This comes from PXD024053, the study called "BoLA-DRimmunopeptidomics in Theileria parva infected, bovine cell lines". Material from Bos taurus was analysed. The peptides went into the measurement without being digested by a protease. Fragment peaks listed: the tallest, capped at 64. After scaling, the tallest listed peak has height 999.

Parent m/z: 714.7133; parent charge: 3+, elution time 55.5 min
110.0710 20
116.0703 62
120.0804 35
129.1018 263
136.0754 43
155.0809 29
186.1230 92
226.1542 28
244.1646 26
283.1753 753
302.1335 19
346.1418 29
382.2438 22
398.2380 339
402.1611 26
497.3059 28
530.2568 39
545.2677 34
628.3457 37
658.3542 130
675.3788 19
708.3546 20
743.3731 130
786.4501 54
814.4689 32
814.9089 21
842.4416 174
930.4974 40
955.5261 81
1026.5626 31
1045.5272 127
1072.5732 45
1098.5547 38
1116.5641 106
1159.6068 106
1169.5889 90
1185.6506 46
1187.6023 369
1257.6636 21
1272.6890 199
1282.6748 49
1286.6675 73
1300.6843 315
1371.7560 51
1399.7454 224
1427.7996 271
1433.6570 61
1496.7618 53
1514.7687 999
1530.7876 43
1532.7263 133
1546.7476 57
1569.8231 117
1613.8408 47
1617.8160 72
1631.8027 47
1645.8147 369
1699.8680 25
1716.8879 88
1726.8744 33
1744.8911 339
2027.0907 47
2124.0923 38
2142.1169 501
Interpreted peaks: y1 at 116.0703; y2 at 244.1646; y4 at 398.2380; y5 at 497.3059; y6 at 628.3457; y7 at 743.3731; y8 at 842.4416; y9 at 955.5261; y10 at 1026.5626; b5 at 545.2677; b6 at 658.3542; b7 at 786.4501; b9 at 930.4974; b10 at 1045.5272; b11 at 1116.5641; b12 at 1187.6023; b13 at 1300.6843; b14 at 1399.7454; b15 at 1514.7687; b16 at 1645.8147; b17 at 1744.8911; y2-H2O at 226.1542; y3-H2O at 283.1753; b11-H2O at 1098.5547; b12-H2O at 1169.5889; b13-H2O at 1282.6748; b15-H2O at 1496.7618; b17-H2O at 1726.8744; a12 at 1159.6068; a13 at 1272.6890; a14 at 1371.7560; a16 at 1617.8160; a17 at 1716.8879; prec at 2142.1169; int(GP) at 155.0809; int(GK) at 186.1230; int(VDM) at 346.1418; int(VPGK) at 382.2438; immonium F at 120.0804
Peptide: DGPKFLKSGDAAIVDMVPGKP - firm
Modified residues: none
Theoretical neutral mass: 2141.1191 Da
Mass error: -0.5 ppm
Matched intensity: 80%
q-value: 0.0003